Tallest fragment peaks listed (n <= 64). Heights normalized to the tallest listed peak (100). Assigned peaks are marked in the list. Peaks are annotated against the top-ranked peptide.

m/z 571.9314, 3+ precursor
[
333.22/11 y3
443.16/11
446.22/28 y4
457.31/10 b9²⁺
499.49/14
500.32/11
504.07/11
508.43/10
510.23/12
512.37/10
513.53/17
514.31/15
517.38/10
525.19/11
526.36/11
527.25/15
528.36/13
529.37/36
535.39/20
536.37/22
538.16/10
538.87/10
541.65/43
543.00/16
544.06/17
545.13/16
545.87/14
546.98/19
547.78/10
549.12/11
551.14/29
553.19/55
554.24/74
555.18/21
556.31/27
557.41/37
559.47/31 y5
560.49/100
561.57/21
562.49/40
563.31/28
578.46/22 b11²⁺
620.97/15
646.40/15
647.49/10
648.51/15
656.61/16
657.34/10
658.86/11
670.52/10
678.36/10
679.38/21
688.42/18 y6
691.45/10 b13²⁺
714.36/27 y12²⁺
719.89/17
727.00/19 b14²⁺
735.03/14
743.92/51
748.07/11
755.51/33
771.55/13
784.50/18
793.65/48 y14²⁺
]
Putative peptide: GAGTDEAC(cam)LIEILASR, carrying a calcium ion in place of two protons (+37.947 Da) at an undetermined site, probability 90%
Precursor neutral mass: 1712.772 Da

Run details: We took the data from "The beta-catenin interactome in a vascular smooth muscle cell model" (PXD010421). Sample source (organism): Rattus norvegicus. The sample: strain: A10 (ATCC CRL-1476); material: aortic vascular smooth muscle cells; medium: high glucose DMEM with 10% fetal bovine serum; treatment: anti-beta-catenin antibody pull-down; extract: immunoprecipitate eluate. Proteins were cut into peptides with trypsin. For these measurements the instrument was LTQ Orbitrap Elite and fragmentation was done by CID. The fragment scans are low resolution (about ±0.5 m/z).